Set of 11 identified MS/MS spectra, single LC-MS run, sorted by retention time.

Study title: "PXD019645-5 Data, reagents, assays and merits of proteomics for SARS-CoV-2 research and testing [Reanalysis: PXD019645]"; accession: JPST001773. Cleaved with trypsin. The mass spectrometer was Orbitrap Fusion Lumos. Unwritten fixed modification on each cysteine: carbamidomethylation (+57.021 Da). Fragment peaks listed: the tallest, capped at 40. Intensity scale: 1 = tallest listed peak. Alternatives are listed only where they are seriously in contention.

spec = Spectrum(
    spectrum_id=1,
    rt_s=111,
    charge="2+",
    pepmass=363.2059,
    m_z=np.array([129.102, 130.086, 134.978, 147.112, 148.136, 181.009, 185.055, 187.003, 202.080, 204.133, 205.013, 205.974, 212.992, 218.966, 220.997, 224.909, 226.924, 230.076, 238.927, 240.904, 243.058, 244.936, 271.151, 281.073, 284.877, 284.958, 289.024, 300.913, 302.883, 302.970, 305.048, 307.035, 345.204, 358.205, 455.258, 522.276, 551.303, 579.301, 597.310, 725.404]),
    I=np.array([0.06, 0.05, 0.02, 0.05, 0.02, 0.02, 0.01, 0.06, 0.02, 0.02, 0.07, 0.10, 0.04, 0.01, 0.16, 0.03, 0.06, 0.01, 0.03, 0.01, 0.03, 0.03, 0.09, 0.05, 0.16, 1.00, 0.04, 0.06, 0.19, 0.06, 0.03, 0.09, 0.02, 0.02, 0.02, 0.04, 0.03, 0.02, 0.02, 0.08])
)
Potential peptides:
- RNPPGGK: 0.90
PTMs: none; Explained intensity: 17%; Cleavages seen: 4 of 6; Neutral mass: 724.397 Da
Assignments: y1-H2O at 129.102; y1-NH3 at 130.086; y1 at 147.112; y2 at 204.133; b2 at 271.151; y4 at 358.205; y5 at 455.258; b5 at 522.276; a6 at 551.303; b6 at 579.301; precursor at 725.404

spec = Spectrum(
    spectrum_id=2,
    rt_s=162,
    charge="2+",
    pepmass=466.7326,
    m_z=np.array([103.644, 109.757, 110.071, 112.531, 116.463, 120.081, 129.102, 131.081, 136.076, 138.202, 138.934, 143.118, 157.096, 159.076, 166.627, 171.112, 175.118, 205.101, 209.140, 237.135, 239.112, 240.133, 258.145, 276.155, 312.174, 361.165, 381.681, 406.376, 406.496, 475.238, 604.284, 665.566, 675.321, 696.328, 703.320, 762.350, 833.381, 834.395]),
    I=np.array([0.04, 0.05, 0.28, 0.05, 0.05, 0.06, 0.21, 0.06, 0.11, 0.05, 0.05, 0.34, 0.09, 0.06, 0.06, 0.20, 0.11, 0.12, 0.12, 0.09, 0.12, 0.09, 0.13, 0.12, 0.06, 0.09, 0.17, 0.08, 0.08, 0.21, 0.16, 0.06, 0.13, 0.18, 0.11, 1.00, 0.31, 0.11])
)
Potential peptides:
- VASAEYHR: 0.99
PTMs: none; Explained intensity: 63%; Cleavages seen: 7 of 7; Neutral mass: 931.451 Da
Assignments: immonium H at 110.071; internal AS-CO at 131.081; immonium Y at 136.076; a2 at 143.118; internal AS at 159.076; b2 at 171.112; y1 at 175.118; b3-H2O at 240.133; b3 at 258.145; y2 at 312.174; y6++ at 381.681; y3 at 475.238; y4 at 604.284; y5 at 675.321; y6 at 762.350; y7 at 833.381

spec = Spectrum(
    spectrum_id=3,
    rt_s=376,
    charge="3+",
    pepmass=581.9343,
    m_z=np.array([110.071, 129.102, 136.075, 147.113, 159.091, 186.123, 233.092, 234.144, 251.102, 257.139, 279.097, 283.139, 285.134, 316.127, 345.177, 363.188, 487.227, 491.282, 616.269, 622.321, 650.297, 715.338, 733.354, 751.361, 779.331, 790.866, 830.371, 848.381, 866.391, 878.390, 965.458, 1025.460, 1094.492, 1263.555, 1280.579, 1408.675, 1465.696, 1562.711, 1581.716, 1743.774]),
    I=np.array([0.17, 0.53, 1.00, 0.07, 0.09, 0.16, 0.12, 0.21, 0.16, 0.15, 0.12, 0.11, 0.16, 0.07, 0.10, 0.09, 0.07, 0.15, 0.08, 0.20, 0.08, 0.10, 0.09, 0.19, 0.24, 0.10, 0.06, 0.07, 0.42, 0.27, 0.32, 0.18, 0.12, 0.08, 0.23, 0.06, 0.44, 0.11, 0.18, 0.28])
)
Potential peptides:
- YDGKWEVDEMKESK: 0.99
PTMs: none; Explained intensity: 75%; Cleavages seen: 13 of 13; Neutral mass: 1742.781 Da
Assignments: y1-H2O at 129.102; immonium Y at 136.075; y1 at 147.113; immonium W at 159.091; internal GK at 186.123; y2 at 234.144; a2 at 251.102; b2 at 279.097; internal WE at 316.127; y3-H2O at 345.177; y3 at 363.188; internal DGKW at 487.227; y4 at 491.282; y5 at 622.321; b5 at 650.297; y12++ at 733.354; y6 at 751.361; b6 at 779.331; y13++ at 790.866; y7-H2O at 848.381; y7 at 866.391; y8 at 965.458; y9 at 1094.492; y10-NH3 at 1263.555; y10 at 1280.579; y11 at 1408.675; y12 at 1465.696; y13-H2O at 1562.711

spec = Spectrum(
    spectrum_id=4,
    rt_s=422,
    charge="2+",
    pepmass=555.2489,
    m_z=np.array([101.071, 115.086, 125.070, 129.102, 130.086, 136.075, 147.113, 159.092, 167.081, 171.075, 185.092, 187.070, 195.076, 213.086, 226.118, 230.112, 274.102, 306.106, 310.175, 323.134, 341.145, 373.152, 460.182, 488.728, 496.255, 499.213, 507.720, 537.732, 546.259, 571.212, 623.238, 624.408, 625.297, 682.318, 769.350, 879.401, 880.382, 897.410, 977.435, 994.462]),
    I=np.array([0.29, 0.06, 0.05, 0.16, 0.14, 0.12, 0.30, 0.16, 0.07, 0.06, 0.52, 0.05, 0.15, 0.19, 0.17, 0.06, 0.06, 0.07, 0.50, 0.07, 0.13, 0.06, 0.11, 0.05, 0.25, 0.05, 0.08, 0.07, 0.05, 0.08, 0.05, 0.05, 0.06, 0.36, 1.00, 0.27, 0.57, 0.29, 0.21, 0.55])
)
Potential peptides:
- DPQSGEWYK: 0.99
PTMs: none; Explained intensity: 90%; Cleavages seen: 8 of 8; Neutral mass: 1108.483 Da
Assignments: immonium Q at 101.071; y1-H2O at 129.102; y1-NH3 at 130.086; immonium Y at 136.075; y1 at 147.113; immonium W at 159.092; a2 at 185.092; internal GE at 187.070; b2-H2O at 195.076; b2 at 213.086; internal PQ at 226.118; internal SGE at 274.102; y2 at 310.175; b3-H2O at 323.134; b3 at 341.145; internal GEW at 373.152; internal SGEW at 460.182; y8-H2O++ at 488.728; y3 at 496.255; internal PQSGE at 499.213; y4 at 625.297; y5 at 682.318; y6 at 769.350; y7-H2O at 879.401; y7-NH3 at 880.382; y7 at 897.410; y8-NH3 at 977.435; y8 at 994.462

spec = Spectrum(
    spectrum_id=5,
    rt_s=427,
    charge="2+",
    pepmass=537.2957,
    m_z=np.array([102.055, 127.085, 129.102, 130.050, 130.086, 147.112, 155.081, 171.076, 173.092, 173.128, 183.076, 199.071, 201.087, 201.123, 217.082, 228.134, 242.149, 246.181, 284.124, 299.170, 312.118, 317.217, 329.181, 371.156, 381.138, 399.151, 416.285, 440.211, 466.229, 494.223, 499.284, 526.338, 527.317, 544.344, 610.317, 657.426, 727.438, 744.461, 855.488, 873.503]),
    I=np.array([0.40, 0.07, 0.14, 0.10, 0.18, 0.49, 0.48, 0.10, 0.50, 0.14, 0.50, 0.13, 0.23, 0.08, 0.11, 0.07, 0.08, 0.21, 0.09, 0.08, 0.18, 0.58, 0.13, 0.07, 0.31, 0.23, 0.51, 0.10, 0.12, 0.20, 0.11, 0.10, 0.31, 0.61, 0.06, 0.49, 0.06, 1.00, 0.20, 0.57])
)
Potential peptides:
- EAESLQVAVK: 0.99
PTMs: none; Explained intensity: 81%; Cleavages seen: 8 of 9; Neutral mass: 1072.577 Da
Assignments: a1 at 102.055; y1-H2O at 129.102; y1-NH3 at 130.086; y1 at 147.112; a2 at 173.092; internal SL-CO at 173.128; b2-H2O at 183.076; internal ES-H2O at 199.071; b2 at 201.087; internal SL at 201.123; internal ES at 217.082; internal QV at 228.134; internal LQ at 242.149; y2 at 246.181; internal QVA at 299.170; b3-H2O at 312.118; y3 at 317.217; internal SLQ at 329.181; b4-H2O at 399.151; y4 at 416.285; y5-NH3 at 527.317; y5 at 544.344; y6 at 657.426; y7-NH3 at 727.438; y7 at 744.461; y8-H2O at 855.488; y8 at 873.503

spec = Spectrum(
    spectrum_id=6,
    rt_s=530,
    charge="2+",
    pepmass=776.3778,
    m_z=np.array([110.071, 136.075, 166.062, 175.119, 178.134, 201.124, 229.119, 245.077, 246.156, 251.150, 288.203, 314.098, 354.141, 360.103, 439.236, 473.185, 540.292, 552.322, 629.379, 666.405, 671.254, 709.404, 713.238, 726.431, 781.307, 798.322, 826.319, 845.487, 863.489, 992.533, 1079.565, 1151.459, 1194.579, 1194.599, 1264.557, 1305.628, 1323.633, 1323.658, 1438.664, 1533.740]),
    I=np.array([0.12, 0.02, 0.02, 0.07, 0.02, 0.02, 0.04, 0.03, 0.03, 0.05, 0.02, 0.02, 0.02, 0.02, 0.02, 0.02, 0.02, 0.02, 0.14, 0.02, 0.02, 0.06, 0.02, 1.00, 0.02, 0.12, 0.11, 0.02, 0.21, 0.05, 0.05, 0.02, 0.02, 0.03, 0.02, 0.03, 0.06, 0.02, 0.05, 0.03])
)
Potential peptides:
- LDEDSEHPPMILR: 0.99
PTMs: none; Explained intensity: 89%; Cleavages seen: 11 of 12; Neutral mass: 1550.741 Da
Assignments: immonium H at 110.071; y1 at 175.119; a2 at 201.124; b2 at 229.119; internal DE at 245.077; y2 at 288.203; internal SEH at 354.141; internal DED at 360.103; internal PPMI at 439.236; b4 at 473.185; y9++ at 540.292; internal PPMIL at 552.322; y5 at 629.379; b6-H2O at 671.254; y6-NH3 at 709.404; y6 at 726.431; a7 at 798.322; b7 at 826.319; y7 at 863.489; y8 at 992.533; y9 at 1079.565; b10 at 1151.459; y10 at 1194.599; b11 at 1264.557; y11-H2O at 1305.628; y11 at 1323.633; y12 at 1438.664

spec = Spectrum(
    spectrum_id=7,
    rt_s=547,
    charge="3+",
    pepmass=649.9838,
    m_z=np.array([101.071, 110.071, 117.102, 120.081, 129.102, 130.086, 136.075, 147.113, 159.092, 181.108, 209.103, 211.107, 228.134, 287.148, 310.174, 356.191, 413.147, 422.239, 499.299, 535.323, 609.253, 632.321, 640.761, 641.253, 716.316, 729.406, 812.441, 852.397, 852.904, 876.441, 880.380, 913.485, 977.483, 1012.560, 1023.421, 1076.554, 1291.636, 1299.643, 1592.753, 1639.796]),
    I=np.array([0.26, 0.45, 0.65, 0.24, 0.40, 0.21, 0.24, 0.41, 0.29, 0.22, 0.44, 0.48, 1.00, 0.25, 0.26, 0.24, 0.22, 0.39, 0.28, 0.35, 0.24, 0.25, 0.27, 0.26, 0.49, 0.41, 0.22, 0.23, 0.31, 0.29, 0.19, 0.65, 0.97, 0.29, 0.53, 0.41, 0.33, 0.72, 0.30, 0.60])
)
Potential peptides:
- VQQWDSQVTM[+15.9949]GHLFQK: 0.99
PTMs: oxidation on M10; Explained intensity: 60%; Cleavages seen: 10 of 15; Neutral mass: 1946.930 Da
Assignments: immonium Q at 101.071; immonium H at 110.071; immonium F at 120.081; y1-H2O at 129.102; y1-NH3 at 130.086; y1 at 147.113; immonium W at 159.092; b2-NH3 at 211.107; b2 at 228.134; b3 at 356.191; y3 at 422.239; y4 at 535.323; y6 at 729.406; y7-CH4SO at 812.441; y14-NH3++ at 852.397; y14-NH3++ isotope at 852.904; y7 at 876.441; y8-CH4SO at 913.485; y8 at 977.483; y9-CH4SO at 1012.560; y9 at 1076.554; y11 at 1291.636; y13 at 1592.753

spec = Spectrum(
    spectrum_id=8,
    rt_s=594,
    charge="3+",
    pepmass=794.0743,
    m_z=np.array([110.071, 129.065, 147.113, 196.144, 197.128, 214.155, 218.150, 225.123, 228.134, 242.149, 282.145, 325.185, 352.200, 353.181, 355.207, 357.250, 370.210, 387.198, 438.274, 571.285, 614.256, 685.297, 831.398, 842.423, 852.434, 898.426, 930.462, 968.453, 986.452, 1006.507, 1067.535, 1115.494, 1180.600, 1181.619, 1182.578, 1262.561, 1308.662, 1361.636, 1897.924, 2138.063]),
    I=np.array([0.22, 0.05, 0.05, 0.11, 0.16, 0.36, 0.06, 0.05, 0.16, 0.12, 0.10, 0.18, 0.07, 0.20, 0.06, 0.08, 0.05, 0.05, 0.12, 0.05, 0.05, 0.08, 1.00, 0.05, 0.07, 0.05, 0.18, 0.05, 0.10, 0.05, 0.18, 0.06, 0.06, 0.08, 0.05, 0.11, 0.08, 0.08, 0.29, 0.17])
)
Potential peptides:
- QIGAISQGMSVQLHVPYSEHAK: 0.99
PTMs: none; Explained intensity: 73%; Cleavages seen: 12 of 21; Neutral mass: 2379.201 Da
Assignments: immonium H at 110.071; internal GA at 129.065; y1 at 147.113; internal VP at 197.128; a2 at 214.155; y2 at 218.150; b2-NH3 at 225.123; internal VQ at 228.134; b2 at 242.149; b3-NH3 at 282.145; b4-H2O at 352.200; b4-NH3 at 353.181; y3 at 355.207; b4 at 370.210; y5 at 571.285; internal PYSEH at 614.256; internal PYSEHA at 685.297; y7 at 831.398; y8 at 930.462; y9 at 1067.535; y10 at 1180.600; b12-H2O at 1182.578; y11 at 1308.662; y17 at 1897.924

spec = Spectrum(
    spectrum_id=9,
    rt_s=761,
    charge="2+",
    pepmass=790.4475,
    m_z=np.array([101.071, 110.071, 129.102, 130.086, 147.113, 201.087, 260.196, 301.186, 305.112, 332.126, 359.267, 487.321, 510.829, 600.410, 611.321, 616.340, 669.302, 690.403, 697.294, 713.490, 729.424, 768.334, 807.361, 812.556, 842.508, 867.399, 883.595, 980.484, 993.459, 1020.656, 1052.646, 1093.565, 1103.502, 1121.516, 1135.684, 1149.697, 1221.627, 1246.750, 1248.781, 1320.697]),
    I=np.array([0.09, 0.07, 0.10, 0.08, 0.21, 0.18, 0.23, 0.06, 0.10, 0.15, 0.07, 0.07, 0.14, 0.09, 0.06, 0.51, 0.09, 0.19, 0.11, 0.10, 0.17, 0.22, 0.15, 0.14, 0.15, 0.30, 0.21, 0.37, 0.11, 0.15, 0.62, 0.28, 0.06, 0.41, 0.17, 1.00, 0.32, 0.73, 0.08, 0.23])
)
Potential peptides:
- AEMLDHAVLLQVIK: 0.99
PTMs: none; Explained intensity: 52%; Cleavages seen: 12 of 13; Neutral mass: 1578.880 Da
Assignments: immonium Q at 101.071; immonium H at 110.071; y1-H2O at 129.102; y1-NH3 at 130.086; y1 at 147.113; b2 at 201.087; y2 at 260.196; b3 at 332.126; y3 at 359.267; y4 at 487.321; y9++ at 510.829; y5 at 600.410; b11++ at 611.321; a6 at 669.302; y12++ at 690.403; b6 at 697.294; y6 at 713.490; b7 at 768.334; y7 at 812.556; b8 at 867.399; y8 at 883.595; b9 at 980.484; y9 at 1020.656; b10 at 1093.565; y10 at 1135.684; b11 at 1221.627; y11 at 1248.781; b12 at 1320.697

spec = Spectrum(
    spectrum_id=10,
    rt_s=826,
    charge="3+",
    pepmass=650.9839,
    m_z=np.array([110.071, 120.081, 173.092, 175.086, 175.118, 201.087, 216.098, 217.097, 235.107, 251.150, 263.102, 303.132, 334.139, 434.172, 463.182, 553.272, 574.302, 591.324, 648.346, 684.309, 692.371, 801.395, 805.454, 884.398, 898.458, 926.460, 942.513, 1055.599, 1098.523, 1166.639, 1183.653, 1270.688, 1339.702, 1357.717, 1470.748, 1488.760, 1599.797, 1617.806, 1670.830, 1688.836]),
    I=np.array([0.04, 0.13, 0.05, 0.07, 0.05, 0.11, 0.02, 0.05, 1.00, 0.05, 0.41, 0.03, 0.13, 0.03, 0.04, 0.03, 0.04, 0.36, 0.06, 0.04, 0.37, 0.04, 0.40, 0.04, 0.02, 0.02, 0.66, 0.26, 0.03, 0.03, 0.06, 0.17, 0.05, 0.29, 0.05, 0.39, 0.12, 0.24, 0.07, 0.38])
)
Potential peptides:
- DFAEMSSQLHLTPFTAR: 0.99
PTMs: none; Explained intensity: 93%; Cleavages seen: 12 of 16; Neutral mass: 1949.930 Da
Assignments: immonium H at 110.071; immonium F at 120.081; internal TA at 173.092; y1 at 175.118; internal AE at 201.087; internal SQ at 216.098; a2 at 235.107; internal LH at 251.150; b2 at 263.102; b3 at 334.139; internal MSSQ at 434.172; b4 at 463.182; y5-NH3 at 574.302; y5 at 591.324; y6 at 692.371; y7 at 805.454; y8 at 942.513; y9 at 1055.599; y10-NH3 at 1166.639; y10 at 1183.653; y11 at 1270.688; y12-H2O at 1339.702; y12 at 1357.717; y13-H2O at 1470.748; y13 at 1488.760; y14-H2O at 1599.797; y14 at 1617.806; y15-H2O at 1670.830; y15 at 1688.836

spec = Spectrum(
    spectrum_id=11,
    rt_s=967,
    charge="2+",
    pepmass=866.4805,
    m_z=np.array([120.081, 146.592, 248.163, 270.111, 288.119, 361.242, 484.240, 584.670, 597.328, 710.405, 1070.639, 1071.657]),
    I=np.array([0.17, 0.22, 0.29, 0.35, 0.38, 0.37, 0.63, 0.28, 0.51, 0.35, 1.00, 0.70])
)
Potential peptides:
- ATDFNLPLSADIILTK: 0.90
PTMs: none; Explained intensity: 70%; Cleavages seen: 4 of 15; Neutral mass: 1730.946 Da
Assignments: immonium F at 120.081; y2 at 248.163; b3-H2O at 270.111; b3 at 288.119; y3 at 361.242; internal PLSAD at 484.240; internal PLSADI at 597.328; y10 at 1070.639